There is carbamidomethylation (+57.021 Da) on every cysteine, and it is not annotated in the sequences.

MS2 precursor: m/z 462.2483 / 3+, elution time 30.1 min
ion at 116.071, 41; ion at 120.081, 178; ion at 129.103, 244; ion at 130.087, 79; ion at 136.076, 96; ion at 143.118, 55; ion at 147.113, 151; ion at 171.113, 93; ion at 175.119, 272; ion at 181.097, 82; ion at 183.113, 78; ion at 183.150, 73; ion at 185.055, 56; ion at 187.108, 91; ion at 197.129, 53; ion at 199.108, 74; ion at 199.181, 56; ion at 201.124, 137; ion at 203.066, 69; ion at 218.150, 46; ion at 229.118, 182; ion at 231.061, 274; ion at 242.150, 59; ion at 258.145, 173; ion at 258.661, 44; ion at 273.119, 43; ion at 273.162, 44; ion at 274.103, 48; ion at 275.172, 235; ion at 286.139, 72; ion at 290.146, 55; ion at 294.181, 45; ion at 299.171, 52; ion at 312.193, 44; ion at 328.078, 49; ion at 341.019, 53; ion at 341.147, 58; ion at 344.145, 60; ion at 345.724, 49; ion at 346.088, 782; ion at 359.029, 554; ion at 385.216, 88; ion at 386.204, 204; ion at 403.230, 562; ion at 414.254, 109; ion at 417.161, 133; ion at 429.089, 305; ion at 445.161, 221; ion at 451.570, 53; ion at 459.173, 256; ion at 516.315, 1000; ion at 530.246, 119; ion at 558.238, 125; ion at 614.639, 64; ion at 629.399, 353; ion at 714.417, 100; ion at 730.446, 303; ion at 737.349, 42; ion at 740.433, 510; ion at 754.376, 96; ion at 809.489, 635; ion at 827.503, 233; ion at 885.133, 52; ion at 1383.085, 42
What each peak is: 147.113 (y1); 218.150 (y2); 275.172 (y3); 403.230 (y4); 516.315 (y5); 258.661 (y5++); 629.399 (y6); 730.446 (y7); 827.503 (y8); 414.254 (y8++); 229.118 (b2); 344.145 (b3); 459.173 (b4); 558.238 (b5); 129.103 (y1-H2O); 130.087 (y1-NH3); 258.145 (y3-NH3); 386.204 (y4-NH3); 809.489 (y8-H2O); 201.124 (a2); 530.246 (a5); 171.113 (int. PT-CO); 181.097 (int. PT-H2O); 197.129 (int. VP); 199.108 (int. PT); 203.066 (int. DD-CO); 231.061 (int. DD); 242.150 (int. LQ); 294.181 (int. PTI-H2O); 299.171 (int. LQG); 312.193 (int. PTI); 346.088 (int. DDD); 445.161 (int. DDDV)
Best match: IDDDVPTILQGAK
Certainty: high, 99%
Modified residues: none | Calculated monoisotopic mass: 1383.7246 Da | Bonds covered: 11 of 12 | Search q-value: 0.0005 | Neutral mass: 1383.723 Da | Residues whose order the peaks leave open: I1-D2

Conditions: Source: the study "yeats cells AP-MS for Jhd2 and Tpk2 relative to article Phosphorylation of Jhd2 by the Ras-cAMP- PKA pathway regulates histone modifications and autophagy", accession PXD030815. The sample under study is from Saccharomyces cerevisiae. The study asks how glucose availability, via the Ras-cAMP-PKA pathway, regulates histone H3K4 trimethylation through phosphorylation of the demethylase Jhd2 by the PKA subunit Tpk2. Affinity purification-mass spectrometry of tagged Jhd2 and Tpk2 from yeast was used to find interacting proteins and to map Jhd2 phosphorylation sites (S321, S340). Yeast grown in YPD to OD600 1.0; bead-beater lysis; anti-FLAG or IgG bead pull-down of tagged bait; on-bead reduction, alkylation, trypsin digestion; C18 desalting; nanoLC (PepMap C18, 70 min gradient) on Q Exactive HF, DDA; Proteome Discoverer search with phosphosites. Peptides were produced with trypsin as the protease. Peptides were fragmented with HCD and the spectra were recorded on Q Exactive HF.